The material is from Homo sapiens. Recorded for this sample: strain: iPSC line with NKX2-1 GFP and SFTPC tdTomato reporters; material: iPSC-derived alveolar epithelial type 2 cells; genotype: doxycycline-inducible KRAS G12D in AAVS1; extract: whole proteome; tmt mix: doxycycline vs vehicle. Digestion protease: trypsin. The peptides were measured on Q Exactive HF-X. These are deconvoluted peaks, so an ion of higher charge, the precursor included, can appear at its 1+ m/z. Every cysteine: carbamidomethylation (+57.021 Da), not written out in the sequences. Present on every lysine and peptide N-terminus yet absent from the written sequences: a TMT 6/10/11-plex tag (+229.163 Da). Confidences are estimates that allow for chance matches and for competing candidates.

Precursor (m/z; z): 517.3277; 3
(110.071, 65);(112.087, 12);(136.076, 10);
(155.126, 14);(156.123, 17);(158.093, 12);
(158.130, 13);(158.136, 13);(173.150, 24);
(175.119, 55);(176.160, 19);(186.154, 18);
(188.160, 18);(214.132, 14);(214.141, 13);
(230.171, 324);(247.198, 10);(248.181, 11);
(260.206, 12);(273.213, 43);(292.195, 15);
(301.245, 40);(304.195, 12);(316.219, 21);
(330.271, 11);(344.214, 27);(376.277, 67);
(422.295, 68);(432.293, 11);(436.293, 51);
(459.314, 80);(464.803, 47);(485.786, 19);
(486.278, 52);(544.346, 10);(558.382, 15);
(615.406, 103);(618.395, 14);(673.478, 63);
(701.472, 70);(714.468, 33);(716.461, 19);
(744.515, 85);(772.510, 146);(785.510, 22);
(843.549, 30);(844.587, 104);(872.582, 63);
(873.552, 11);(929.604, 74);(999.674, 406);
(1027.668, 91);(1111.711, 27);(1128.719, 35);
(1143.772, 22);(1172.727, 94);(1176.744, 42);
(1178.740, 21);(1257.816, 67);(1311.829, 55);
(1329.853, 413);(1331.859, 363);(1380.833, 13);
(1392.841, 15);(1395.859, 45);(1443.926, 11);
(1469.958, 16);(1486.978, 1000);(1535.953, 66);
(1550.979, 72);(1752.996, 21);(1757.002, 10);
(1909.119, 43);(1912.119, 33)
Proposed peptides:
* NKAVGVM(ox)K, probability 0.90
Modified residues: oxidation on M7
Formula: C60[13C]12H127N14[15N]3O17S
Calculated mass: 1548.9630 Da
Explained intensity: 33%
Cleavages seen: 7 of 7
Protein match: Methionine aminopeptidase 1 (METAP1, P53582)
Precursor neutral mass: 1548.961 Da
Order taken from the database: none
Annotated peaks:
mz,ion
230.17,cleaved tag
316.22,a(1)
344.21,b(1)
376.28,y(1)
436.29,b(4)²⁺
459.31,y(2)-CH4SO
464.80,b(5)²⁺
558.38,y(3)-CH4SO
615.41,y(4)-CH4SO
673.48,a(2)
701.47,b(2)
714.47,y(5)-CH4SO
744.52,a(3)
772.51,b(3)
785.51,y(6)-CH4SO
999.67,a(6)
1027.67,b(6)